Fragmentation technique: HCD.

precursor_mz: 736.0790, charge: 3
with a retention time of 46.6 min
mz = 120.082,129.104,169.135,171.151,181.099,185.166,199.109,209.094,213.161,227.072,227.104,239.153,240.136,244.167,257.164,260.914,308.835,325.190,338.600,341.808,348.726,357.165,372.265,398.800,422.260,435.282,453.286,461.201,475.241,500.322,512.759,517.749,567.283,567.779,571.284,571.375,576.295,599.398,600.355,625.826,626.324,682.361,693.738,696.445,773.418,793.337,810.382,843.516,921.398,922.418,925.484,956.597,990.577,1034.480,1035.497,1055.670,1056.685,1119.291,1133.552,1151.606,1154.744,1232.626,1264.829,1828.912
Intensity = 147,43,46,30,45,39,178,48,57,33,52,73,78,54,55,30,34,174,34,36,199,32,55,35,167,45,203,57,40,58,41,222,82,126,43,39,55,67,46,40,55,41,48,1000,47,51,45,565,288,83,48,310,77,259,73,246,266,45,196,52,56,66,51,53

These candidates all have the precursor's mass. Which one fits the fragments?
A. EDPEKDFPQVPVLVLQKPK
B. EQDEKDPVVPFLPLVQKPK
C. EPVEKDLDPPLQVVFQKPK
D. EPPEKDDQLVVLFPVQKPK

The answer is D. Looking at matched b and y ions, we get 3 for A, 4 for B, 5 for C and 15 for D.

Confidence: very strong, 99%
Ion assignments: 120.08 Imm-F | 129.10 y1-H2O+ | 185.17 int(LV-CO) | 199.11 a2+ | 209.09 b2-H2O+ | 213.16 int(LV) | 227.10 b2+ | 244.17 y2+ | 257.16 int(QK) | 325.19 int(PVQ) | 348.73 y6++ | 372.27 y3+ | 422.26 y7++ | 453.29 int(PVQK) | 461.20 b8-H2O++ | 500.32 y4+ | 517.75 b9-H2O++ | 567.28 b10-H2O++ | 567.78 b10-NH3++ | 576.30 b10++ | 599.40 y5+ | 625.83 b11++ | 626.32 b11++ isotope | 682.36 b12++ | 696.45 y6+ | 793.34 b7-H2O+ | 843.52 y7+ | 921.40 b8-H2O+ | 956.60 y8+ | 990.58 y17++ | 1034.48 b9-H2O+ | 1055.67 y9+ | 1133.55 b10-H2O+ | 1154.74 y10+ | 1232.63 b11-H2O+